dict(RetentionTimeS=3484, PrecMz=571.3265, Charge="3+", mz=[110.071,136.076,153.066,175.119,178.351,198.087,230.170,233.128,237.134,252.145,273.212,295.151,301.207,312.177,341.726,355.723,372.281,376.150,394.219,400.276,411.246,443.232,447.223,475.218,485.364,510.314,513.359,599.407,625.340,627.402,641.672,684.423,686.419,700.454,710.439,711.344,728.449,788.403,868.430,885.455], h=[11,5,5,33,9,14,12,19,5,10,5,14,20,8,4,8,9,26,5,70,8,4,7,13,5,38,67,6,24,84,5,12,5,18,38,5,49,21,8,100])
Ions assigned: {"y1 +R": 175.12, "y2 +H": 312.18, "y3 +V": 411.25, "y4 +V": 510.31, "y5 +D": 625.34, "y6 +Y": 788.40, "y7 +P": 885.46, "y7²⁺": 443.23, "b1 +[TMT6plex]-A": 301.21, "b2 +V": 400.28, "b3 +I": 513.36, "b4 +N": 627.40, "b5 +T": 728.45, "y2-NH3": 295.15, "y3-NH3": 394.22, "y7-NH3": 868.43, "b5-H2O": 710.44, "a1": 273.21, "a2": 372.28, "a3": 485.36, "a4": 599.41, "a5": 700.45, "internal-VH": 237.13, "internal-PYD": 376.15, "internal-VPYD": 475.22, "internal-PYDVVH": 711.34, "imm. H": 110.07, "imm. Y": 136.08, "cleaved tag": 230.17}
Matches:
* [TMT6plex]-AVINTVPYDVVHR, 99%
Formula: C75[13C]4H127N20[15N]O21
Intensity explained: 88%
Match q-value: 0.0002

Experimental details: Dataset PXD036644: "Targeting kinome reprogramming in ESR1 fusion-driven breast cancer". The study covers Homo sapiens and Mus musculus. Conditions of this sample: material: patient-derived xenograft tumor; clinical group: ER-positive breast cancer; fraction: 05. Enzymatic digestion was performed using trypsin. Spectra were recorded on LTQ Orbitrap using HCD fragmentation.